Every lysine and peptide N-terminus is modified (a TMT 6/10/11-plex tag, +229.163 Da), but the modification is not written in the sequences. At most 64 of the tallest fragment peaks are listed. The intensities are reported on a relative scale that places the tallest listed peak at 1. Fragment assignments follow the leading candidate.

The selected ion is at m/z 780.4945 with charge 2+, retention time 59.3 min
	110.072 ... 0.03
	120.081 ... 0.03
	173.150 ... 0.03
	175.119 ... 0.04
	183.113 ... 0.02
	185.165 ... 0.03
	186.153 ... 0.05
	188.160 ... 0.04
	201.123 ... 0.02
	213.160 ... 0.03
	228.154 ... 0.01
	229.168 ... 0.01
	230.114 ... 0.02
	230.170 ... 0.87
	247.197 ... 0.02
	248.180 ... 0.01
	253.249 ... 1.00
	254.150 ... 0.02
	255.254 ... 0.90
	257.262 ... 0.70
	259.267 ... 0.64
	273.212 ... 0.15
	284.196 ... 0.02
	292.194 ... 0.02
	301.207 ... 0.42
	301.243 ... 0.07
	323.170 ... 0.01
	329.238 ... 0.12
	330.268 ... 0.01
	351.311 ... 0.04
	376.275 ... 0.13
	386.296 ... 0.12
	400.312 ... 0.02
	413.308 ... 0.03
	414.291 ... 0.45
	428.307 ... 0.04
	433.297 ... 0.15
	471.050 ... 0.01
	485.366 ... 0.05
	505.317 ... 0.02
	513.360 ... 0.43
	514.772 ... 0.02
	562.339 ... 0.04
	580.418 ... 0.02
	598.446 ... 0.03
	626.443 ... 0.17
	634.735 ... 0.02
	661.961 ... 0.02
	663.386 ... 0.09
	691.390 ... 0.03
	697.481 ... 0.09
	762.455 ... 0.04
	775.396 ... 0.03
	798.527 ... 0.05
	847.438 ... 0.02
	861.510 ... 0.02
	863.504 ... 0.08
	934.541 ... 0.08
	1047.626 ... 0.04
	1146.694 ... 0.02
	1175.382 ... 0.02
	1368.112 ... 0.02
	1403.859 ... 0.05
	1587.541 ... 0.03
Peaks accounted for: 376.275 [y1 +K]; 433.297 [y2 +G]; 562.339 [y3 +E]; 663.386 [y4 +T]; 762.455 [y5 +V]; 863.504 [y6 +T]; 934.541 [y7 +A]; 1047.626 [y8 +I]; 1146.694 [y9 +V]; 301.207 [b1 +A]; 414.291 [b2 +I]; 513.360 [b3 +V]; 626.443 [b4 +I]; 697.481 [b5 +A]; 798.527 [b6 +T]; 273.212 [a1]; 386.296 [a2]; 485.366 [a3]; 598.446 [a4]; 284.196 [internal VIA]; 230.170 [intact tag]
First choice: AIVIATVTEGK
Estimated confidence: leaning, 75%
Alternative assignments: none of these [doubtful, 25%]

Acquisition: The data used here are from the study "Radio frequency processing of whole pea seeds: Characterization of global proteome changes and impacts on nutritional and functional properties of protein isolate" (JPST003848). The material is from Lathyrus oleraceus subsp. oleraceus. Sample conditions: material: seed protein isolate. The proteins were cleaved with trypsin. Run on Q Exactive.